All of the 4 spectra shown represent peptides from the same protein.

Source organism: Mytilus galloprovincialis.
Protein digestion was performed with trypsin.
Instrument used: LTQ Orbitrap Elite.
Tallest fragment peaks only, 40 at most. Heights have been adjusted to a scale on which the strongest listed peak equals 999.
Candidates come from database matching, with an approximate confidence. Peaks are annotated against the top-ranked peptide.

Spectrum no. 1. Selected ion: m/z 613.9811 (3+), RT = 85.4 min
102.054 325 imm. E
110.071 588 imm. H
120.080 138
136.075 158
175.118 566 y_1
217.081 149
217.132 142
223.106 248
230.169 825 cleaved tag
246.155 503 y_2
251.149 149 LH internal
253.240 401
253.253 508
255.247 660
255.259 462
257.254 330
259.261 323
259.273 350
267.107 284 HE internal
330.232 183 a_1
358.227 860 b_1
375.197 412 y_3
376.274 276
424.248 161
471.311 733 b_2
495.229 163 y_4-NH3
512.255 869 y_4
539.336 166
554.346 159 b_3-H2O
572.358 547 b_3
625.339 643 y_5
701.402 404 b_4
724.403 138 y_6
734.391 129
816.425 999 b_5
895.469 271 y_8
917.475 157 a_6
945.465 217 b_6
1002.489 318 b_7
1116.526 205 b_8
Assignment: (tmt)-QLTEN(deam)EGNVLHEAR
Estimated probability: 99%

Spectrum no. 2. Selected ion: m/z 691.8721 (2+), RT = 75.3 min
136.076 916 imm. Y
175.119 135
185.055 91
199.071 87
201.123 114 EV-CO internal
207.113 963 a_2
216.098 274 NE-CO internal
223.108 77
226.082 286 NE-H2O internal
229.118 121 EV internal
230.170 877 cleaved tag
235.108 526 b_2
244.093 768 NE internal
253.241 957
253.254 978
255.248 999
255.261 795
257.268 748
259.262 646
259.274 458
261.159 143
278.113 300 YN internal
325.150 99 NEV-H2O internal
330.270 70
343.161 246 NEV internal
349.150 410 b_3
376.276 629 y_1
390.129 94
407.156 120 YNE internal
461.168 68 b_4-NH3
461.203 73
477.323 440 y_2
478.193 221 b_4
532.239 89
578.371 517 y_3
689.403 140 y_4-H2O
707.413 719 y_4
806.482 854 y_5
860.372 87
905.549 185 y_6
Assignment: AYNEVVETTK(tmt)
Estimated probability: 99%

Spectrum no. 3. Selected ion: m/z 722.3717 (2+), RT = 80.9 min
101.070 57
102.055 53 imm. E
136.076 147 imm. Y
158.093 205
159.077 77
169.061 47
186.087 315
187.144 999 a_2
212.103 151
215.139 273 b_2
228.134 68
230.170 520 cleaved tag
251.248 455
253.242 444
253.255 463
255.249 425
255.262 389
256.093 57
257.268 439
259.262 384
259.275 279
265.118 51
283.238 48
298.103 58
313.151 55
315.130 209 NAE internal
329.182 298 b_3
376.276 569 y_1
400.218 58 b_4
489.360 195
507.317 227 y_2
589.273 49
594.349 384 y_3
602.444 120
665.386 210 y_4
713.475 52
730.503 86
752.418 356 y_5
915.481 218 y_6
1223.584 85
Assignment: TINAEYSASMK(tmt)
Estimated probability: 99%

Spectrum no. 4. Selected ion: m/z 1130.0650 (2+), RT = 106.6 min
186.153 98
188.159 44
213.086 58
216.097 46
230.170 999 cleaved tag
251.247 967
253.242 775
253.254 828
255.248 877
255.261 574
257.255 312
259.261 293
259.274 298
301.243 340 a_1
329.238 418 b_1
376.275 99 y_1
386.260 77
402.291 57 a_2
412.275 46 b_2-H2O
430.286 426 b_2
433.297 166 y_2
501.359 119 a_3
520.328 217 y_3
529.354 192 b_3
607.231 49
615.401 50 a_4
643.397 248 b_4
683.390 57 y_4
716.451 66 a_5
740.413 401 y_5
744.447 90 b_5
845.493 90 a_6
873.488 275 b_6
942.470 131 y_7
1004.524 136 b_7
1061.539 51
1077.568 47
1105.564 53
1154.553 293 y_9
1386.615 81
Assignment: (tmt)-VTVNTEMTPDSN(deam)GYSGK(tmt)
Estimated probability: 98%

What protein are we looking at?
VWFD domain-containing protein (MGAL_10B075027, A0A8B6DL53).